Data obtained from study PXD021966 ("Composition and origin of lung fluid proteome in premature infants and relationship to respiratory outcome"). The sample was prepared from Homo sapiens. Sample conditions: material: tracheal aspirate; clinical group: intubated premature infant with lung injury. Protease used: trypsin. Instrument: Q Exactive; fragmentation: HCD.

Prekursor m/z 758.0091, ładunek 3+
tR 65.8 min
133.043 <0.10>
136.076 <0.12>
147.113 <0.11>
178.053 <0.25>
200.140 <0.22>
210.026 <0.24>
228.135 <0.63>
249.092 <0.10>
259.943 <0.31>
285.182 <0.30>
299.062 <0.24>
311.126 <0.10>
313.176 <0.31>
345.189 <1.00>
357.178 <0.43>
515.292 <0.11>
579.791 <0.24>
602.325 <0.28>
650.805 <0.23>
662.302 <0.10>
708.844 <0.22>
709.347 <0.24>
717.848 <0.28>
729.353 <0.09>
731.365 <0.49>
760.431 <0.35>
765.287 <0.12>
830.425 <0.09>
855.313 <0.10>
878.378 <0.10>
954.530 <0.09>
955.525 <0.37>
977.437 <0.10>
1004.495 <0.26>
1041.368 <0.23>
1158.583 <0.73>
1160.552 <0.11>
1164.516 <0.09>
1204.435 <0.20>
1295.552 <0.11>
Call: TM[Oxidation]PSAC[Carbamidomethyl]TLVMC[Carbamidomethyl]SSVESGLP[Oxidation]GR
Confidence: 70%
Neutral mass: 2271.005 Da
Matched peaks: 133.043 [imm(C(cam))], 249.092 [b2], 345.189 [y3], 357.178 [y7-H2O²⁺], 515.292 [y5], 602.325 [y6], 731.365 [y7], 765.287 [b7], 830.425 [y8], 878.378 [b8], 977.437 [b9], 1004.495 [y10], 1164.516 [y11], 1295.552 [y12]